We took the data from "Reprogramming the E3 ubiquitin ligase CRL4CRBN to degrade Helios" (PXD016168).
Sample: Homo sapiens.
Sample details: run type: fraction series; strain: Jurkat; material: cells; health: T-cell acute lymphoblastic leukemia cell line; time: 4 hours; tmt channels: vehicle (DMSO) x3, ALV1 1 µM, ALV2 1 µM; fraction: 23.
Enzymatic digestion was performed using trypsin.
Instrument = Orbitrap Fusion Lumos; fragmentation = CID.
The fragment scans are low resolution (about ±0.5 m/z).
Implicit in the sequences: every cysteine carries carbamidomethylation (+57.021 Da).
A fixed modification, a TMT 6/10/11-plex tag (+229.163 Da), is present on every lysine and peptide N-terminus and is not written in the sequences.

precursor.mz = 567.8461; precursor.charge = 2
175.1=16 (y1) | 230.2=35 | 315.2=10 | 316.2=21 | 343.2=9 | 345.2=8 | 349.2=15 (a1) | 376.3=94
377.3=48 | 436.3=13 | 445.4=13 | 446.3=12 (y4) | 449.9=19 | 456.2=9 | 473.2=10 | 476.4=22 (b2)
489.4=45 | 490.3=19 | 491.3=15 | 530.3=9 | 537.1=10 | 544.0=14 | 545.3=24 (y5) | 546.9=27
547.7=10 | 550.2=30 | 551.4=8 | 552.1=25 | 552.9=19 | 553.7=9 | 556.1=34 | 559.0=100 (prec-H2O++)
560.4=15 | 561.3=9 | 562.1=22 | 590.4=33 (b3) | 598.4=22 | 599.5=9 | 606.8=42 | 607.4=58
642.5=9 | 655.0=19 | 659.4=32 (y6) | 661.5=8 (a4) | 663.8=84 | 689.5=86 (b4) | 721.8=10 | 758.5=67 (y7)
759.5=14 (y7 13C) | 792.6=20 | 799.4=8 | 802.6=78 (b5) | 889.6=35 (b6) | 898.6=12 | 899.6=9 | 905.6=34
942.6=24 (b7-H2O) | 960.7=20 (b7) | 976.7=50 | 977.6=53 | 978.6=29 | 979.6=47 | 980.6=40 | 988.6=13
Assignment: FVNVISAR
P(correct): 99%
Next best: nothing close
Molecular formula: C49[13C]4H88N13[15N]O13 | Precursor mass error: +1.5 ppm | Share of listed intensity explained: 33% | Bond coverage: 7 of 7 | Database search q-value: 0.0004 | Neutral mass: 1133.678 Da | Order taken from the database: none